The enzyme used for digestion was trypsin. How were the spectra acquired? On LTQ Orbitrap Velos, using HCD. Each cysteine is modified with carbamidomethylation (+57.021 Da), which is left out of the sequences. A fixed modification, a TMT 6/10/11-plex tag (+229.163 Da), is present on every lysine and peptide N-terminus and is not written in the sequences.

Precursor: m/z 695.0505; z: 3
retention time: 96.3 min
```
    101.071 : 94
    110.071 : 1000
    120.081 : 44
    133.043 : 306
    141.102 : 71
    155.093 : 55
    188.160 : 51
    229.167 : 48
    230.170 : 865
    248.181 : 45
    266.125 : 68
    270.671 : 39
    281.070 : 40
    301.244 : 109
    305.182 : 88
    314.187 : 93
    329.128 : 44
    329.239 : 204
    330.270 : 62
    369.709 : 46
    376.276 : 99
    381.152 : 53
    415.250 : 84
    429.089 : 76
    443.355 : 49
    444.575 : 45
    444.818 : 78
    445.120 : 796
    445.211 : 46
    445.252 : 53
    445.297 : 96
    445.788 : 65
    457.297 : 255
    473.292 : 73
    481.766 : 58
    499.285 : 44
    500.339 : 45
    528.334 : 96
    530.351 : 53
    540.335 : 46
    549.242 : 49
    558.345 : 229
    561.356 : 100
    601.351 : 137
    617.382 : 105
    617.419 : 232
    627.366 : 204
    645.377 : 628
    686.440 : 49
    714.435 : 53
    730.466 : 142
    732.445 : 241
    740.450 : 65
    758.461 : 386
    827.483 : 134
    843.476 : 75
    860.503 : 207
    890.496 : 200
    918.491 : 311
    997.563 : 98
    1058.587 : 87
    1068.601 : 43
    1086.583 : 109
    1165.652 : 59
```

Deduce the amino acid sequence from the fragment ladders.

The precursor is at m/z 695.0505, its charge is 3+, and its neutral mass is 2082.130 Da.

The y ladder begins at 19.018 (water plus a proton) and is read from the C-terminus:
y? 617.419: +598.401 = a stretch that the mass alone does not identify
y? 732.445: +115.026 = D
y? 860.503: +128.058 = Q
y? 997.563: +137.060 = H
y? 1068.601: +71.038 = A
y? 1165.652: +97.051 = P
From the last y ion up to MH+: 917.48 = a stretch that the mass alone does not identify

b series, read from the N-terminus, starting from a proton (1.007):
b1 329.239: +328.232 = V with the terminal +229.16
b2 457.297: +128.058 = Q
b3 558.345: +101.048 = T
b4 645.377: +87.032 = S
b5 758.461: +113.084 = L/I
b6 918.491: +160.030 = C(+57.02)
b8 1086.583: +168.092 = a gap consistent with A + P

Result: VQTSLCPAHQD<598.401>, incomplete where a mass is shown. L stands for leucine or isoleucine, which have the same mass.

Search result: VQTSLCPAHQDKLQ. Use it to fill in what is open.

K[+229.1629]LQ weighs 598.401, for the gap of 598.401.
Total: 2082.130 Da calculated, 2082.130 Da from the precursor.

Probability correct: 0.99
Peak labels: y3 617.419; y4 732.445; y5 860.503; y6 997.563; y6++ 499.285; y7 1068.601; y8 1165.652; b1 329.239; b2 457.297; b3 558.345; b4 645.377; b5 758.461; b6 918.491; b8 1086.583; y4-H2O 714.435; y5-NH3 843.476; b3-H2O 540.335; b4-H2O 627.366; b5-H2O 740.450; a1 301.244; a3 530.351; a4 617.382; a5 730.466; a6 890.496; a8 1058.587; int(HQ) 266.125; int(CPA) 329.128; int(HQD) 381.152; int(DK-CO) 445.297; int(DK) 473.292; int(PAHQD) 549.242; int(QDK) 601.351; immonium Q 101.071; immonium H 110.071; immonium C(cam) 133.043; whole tag 230.170